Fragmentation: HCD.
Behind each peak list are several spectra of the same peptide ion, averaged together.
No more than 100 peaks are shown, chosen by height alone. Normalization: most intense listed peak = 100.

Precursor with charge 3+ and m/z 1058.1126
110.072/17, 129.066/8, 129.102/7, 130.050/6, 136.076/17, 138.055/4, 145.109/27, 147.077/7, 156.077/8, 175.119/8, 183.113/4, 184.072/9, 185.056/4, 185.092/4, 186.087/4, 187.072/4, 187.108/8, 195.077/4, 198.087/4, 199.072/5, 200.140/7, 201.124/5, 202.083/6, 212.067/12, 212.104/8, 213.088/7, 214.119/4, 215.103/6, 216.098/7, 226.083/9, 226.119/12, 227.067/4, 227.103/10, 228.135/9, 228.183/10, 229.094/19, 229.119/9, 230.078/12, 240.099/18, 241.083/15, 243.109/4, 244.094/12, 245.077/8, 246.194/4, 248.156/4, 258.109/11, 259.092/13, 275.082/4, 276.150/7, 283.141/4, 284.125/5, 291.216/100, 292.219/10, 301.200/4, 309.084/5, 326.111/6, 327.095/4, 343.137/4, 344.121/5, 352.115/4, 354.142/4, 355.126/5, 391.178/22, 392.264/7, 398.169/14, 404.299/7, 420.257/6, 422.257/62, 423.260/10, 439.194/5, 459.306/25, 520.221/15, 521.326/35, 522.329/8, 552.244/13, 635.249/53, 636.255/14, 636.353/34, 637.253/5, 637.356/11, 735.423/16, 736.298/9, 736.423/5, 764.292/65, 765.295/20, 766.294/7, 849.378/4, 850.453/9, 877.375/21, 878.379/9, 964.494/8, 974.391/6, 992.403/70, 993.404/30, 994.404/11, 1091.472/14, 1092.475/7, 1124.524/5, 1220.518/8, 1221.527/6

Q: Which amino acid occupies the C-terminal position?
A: That is lysine (K).

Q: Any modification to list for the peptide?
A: Yes, this peptide carries an iTRAQ 4-plex tag on the N-terminus, carbamidomethylation on C17 and an iTRAQ 4-plex tag on K24.

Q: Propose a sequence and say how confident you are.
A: [iTRAQ4plex]-MDEDEIDVEQENNNDNC[Carbamidomethyl]NDVDVMK[iTRAQ4plex]
Confidence: confident, 99%
Competing matches: none found

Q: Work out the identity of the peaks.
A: {"291.216": "y1", "422.257": "y2", "521.326": "y3", "636.353": "y4", "735.423": "y5", "850.453": "y6", "964.494": "y7", "1124.524": "y8", "276.150": "b1", "391.178": "b2", "520.221": "b3", "635.249": "b4", "764.292": "b5", "877.375": "b6", "992.403": "b7", "1091.472": "b8", "1220.518": "b9", "974.391": "b7-H2O", "248.156": "a1", "736.298": "a5", "849.378": "a6", "187.108": "int. DV-CO", "201.124": "int. ID-CO", "202.083": "int. ND-CO", "215.103": "int. DV", "216.098": "int. EN-CO", "226.083": "int. EN-H2O", "227.067": "int. DE-H2O", "229.094": "int. NN", "229.119": "int. ID", "230.078": "int. ND", "240.099": "int. EQ-H2O", "244.094": "int. EN", "245.077": "int. DE", "258.109": "int. EQ", "275.082": "int. NC[Carbamidomethyl]", "343.137": "int. NNN", "344.121": "int. NND", "145.109": "whole tag", "292.219": "y1 M+1", "423.260": "y2 M+1", "522.329": "y3 M+1", "636.255": "b4 M+1", "637.253": "b4 M+2", "637.356": "y4 M+1", "736.423": "y5 M+1", "765.295": "b5 M+1", "766.294": "b5 M+2", "878.379": "b6 M+1", "993.404": "b7 M+1", "994.404": "b7 M+2", "1092.475": "b8 M+1", "1221.527": "b9 M+1"}

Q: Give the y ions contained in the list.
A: y1, y2, y3, y4, y5, y6, y7 and y8.

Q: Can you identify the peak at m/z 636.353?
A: mz=636.353; ion=y4; description=the last 4 residues (DVMK), charge 1+